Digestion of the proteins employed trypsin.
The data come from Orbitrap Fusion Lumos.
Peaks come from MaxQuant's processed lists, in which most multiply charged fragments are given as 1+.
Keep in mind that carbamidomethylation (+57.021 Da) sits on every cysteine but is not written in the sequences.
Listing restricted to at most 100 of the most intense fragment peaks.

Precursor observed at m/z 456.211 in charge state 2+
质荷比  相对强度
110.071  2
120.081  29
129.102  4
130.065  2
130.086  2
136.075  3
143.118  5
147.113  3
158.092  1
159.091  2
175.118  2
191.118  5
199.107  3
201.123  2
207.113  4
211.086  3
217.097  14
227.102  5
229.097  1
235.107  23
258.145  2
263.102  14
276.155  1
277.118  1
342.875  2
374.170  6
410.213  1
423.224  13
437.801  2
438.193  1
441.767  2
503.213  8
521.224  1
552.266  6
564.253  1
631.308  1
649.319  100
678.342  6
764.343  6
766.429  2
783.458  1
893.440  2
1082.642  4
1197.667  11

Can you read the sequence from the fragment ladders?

Precursor: m/z 456.211; charge: 2+; neutral mass: 910.407 Da.

Here is the y series, read from the C-terminus and starting from water plus a proton (19.018):
y1 147.113: +128.095 = K
y2 276.155: +129.042 = E
y3 423.224: +147.069 = F
y4 552.266: +129.042 = E
y5 649.319: +97.053 = P
y6 764.343: +115.024 = D
From the final y ion to the whole peptide (MH+): 147.07 = F

This spectrum was matched to FDPEFEK, which has a computed mass of 910.407 Da.

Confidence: very strong, 99%
Interpreted peaks:
ion	m/z
Imm-F	120.081
y1-H2O	129.102
y1-NH3	130.086
y1	147.113
int PE-CO	199.107
int PE	227.102
a2	235.107
y2-H2O	258.145
b2	263.102
y2	276.155
int EF	277.118
int PEF	374.170
y3	423.224
int PEFE	503.213
y4	552.266
y5-H2O	631.308
y5	649.319
y6	764.343